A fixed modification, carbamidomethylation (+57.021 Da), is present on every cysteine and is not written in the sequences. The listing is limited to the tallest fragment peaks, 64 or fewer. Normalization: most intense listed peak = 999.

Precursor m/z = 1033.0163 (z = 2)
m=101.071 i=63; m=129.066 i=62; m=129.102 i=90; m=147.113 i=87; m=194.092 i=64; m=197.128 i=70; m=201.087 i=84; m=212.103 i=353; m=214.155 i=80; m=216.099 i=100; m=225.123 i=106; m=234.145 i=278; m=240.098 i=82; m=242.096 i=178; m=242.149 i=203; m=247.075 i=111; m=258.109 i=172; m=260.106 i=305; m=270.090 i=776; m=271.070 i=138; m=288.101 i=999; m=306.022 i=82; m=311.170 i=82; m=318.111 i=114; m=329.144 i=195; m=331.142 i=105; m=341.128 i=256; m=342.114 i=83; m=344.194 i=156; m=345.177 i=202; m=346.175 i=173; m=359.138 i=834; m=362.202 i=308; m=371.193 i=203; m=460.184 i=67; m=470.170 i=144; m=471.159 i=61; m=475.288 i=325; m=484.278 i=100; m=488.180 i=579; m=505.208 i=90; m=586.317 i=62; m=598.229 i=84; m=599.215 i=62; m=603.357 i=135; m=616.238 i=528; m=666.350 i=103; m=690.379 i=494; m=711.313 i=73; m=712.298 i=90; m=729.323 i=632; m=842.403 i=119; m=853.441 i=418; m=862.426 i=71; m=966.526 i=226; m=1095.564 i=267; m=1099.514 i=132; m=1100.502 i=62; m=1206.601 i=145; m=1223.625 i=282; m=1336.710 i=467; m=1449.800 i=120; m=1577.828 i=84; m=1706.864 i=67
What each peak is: -
What it could be: none found

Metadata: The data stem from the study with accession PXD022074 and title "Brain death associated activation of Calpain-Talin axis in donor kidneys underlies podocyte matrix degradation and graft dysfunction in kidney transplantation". The specimen is from Homo sapiens. Digested with trypsin. Data were collected on Q Exactive HF.